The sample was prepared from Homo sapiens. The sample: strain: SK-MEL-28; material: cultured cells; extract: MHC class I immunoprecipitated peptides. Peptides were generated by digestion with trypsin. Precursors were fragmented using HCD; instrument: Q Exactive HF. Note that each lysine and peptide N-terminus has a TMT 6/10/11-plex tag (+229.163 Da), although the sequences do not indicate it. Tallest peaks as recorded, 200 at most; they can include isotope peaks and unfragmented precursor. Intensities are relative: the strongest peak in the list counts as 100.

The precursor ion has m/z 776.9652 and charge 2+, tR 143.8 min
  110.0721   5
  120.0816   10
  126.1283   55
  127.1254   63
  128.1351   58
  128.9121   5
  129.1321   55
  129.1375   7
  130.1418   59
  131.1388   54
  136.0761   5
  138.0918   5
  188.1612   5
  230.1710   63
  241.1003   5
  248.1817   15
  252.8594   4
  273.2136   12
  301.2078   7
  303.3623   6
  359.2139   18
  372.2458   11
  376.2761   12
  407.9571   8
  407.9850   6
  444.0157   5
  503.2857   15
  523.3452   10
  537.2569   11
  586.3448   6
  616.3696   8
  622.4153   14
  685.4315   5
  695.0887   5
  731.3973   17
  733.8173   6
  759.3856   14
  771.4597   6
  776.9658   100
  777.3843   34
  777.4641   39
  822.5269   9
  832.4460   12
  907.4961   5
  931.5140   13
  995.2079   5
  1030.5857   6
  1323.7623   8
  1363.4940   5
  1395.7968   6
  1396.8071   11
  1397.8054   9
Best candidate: AAMLDTVVFK
Estimated confidence: 99%
Not ruled out: nothing close
Monoisotopic mass: 1551.9100 Da
Error: +3.7 ppm
Intensity explained: 76%
Cleavages seen: 9 of 9
From protein: 26S proteasome non-ATPase regulatory subunit 14 (PSMD14, O00487)
Location: 301-310
Taxon: Homo sapiens
Termini: one end was not made by the enzyme
Order not fixed by the main ion series: none
Assignments:
* 120.08 = imm(F)
* 126.13 = tag reporter
* 127.13 = tag reporter
* 128.14 = tag reporter
* 129.13 = tag reporter
* 129.14 = tag reporter
* 130.14 = tag reporter
* 131.14 = tag reporter
* 230.17 = whole tag
* 273.21 = a1
* 301.21 = b1
* 372.25 = b2
* 376.28 = y1
* 503.29 = b3
* 523.35 = y2
* 616.37 = b4
* 622.42 = y3
* 731.40 = b5
* 776.97 = p^2
* 777.46 = p^2 13C
* 822.53 = y5
* 832.45 = b6
* 931.51 = b7
* 1030.59 = b8